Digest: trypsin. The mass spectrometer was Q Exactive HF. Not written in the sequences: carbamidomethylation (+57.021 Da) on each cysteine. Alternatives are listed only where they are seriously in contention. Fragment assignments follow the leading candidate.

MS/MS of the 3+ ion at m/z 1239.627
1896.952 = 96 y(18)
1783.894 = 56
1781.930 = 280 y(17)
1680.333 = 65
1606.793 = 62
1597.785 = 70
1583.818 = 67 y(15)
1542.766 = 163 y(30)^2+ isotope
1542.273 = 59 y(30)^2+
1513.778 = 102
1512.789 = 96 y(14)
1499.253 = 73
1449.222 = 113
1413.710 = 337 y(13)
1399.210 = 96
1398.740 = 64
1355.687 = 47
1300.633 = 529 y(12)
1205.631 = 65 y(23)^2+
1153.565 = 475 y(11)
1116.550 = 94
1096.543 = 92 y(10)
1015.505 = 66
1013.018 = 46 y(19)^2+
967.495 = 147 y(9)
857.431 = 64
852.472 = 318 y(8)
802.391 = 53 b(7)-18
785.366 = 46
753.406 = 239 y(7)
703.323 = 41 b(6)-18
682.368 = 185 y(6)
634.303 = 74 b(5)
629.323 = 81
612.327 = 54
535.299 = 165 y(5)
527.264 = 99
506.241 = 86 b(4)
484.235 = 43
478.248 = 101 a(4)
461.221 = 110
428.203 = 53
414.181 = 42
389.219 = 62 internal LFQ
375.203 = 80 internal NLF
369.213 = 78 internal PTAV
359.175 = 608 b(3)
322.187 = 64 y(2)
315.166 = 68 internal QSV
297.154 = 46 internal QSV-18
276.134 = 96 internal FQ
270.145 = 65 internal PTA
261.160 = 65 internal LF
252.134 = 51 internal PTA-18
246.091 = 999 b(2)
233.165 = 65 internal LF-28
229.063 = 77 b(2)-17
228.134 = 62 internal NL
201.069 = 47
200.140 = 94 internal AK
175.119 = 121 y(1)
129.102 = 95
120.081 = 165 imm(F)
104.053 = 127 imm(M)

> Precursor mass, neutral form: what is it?
3715.859 Da, i.e. (m/z − 1.00728) × 3.

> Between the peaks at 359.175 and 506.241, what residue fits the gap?
That is a gap of 147.066, so it matches phenylalanine (F) (residue mass 147.068).

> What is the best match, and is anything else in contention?
MNLFQSVTSALDNSLAKDPTAVIFGEDVAFGGVFR
Posterior probability: 0.99

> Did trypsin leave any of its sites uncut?
1 found, after K17.

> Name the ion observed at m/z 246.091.
That peak, m/z 246.091, is b(2): the first 2 residues (MN), charge 1+.

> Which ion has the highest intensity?
The ion b(2) accounts for m/z 246.091: the first 2 residues (MN), charge 1+.